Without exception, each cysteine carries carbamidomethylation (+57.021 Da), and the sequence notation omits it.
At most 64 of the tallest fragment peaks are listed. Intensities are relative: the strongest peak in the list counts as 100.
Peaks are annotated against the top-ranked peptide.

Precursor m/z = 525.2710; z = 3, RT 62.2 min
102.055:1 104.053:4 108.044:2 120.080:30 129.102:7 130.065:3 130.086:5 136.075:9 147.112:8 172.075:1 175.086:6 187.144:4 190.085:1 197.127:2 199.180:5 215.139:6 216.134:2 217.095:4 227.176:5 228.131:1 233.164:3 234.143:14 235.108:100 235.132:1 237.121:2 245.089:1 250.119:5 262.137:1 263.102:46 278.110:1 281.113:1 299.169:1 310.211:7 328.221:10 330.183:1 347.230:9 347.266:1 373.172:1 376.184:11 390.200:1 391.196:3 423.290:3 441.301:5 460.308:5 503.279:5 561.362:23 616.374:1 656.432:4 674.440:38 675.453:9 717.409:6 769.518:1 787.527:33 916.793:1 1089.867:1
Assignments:
mz,ion
136.075,Y immonium
147.112,y1
129.102,y1-H2O
717.409,y6
250.119,a2
130.086,y1-NH3
503.279,y4
104.053,M immonium
391.196,b3
262.137,y2
278.110,b2
390.200,y3
373.172,y3-NH3
Candidates:
- NYITYAMTLLQDK (90%)
Modifications: none
Formula: C71H112N16O22S
Error: +3.4 ppm
Backbone bonds with an ion: 7 of 12
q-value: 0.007
Order not fixed by the main ion series: N1-Y2, T4-M7, T8-L9
Looks chimeric with: DFLLTLLSK (2+, m/z 525.32): y2 234.143, b2 263.102, y3 347.230, b3 376.184, y4 460.308, y5 561.362, y6 674.440, y7 787.527

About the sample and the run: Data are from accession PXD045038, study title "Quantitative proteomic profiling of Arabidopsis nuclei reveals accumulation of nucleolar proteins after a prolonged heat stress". Sample species: Arabidopsis thaliana. Experimental condition: strain: Col-0; material: seedling nuclei; time: 15-day-old seedlings; medium: MS medium with 1% sucrose; extract: nuclear protein extract. Enzymatic digestion was performed using trypsin. The mass spectrometer used for acquisition was Q Exactive Plus.